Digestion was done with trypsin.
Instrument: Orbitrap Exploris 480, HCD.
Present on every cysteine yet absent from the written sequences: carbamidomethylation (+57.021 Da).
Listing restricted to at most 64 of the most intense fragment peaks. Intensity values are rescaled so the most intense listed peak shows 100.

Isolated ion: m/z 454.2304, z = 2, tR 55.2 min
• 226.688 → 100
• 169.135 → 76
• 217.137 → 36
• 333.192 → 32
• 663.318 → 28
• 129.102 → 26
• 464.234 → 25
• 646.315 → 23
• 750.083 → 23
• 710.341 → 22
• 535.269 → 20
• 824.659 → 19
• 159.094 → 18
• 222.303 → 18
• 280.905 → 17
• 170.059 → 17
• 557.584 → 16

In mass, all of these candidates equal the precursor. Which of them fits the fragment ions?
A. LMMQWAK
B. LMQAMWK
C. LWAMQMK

B, i.e. LMQAMWK. Matched b and y ions per candidate: 1 for A, 4 for B and 0 for C.

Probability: 0.99
Identified fragments:
y1-H2O+: 129.102
imm W: 159.094
a2+: 217.137
y2+: 333.192
y3+: 464.234
y4+: 535.269
y5+: 663.318